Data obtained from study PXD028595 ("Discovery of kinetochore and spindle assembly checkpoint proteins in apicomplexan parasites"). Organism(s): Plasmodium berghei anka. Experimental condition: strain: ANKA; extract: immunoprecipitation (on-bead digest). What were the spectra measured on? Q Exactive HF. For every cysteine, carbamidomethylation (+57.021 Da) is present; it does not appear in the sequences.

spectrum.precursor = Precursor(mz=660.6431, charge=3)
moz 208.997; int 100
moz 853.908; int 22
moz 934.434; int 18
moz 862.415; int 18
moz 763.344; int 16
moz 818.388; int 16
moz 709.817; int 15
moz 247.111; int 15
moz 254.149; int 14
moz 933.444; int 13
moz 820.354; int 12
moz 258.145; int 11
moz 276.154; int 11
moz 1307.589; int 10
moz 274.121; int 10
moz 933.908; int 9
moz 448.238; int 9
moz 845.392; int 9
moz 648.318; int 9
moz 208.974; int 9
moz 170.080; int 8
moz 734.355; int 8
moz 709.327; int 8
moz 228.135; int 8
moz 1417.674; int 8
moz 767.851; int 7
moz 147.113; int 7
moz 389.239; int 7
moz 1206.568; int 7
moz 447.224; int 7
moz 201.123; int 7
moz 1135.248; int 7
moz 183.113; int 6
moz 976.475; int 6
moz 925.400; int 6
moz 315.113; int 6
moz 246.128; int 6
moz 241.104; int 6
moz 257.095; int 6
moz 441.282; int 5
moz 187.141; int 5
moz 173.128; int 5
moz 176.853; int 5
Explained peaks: 147.11 y1, 276.15 y2, 389.24 y3, 734.36 y6, 976.48 y8, 1307.59 y11, 767.85 y13(2+), 818.39 y14(2+), 853.91 y15(2+), 933.91 y16(2+), 274.12 b2, 258.15 y2-18, 709.33 y12-18(2+), 709.82 y12-17(2+), 925.40 y16-17(2+), 246.13 a2
Best hit: LCATVQTN[Deamidated]DNKETDIEK
Match confidence: 0.75
Next best: LCATVQTNDN[Deamidated]KETDIEK 0.20
The site of the modification is ambiguous.
Measured neutral mass: 1978.907 Da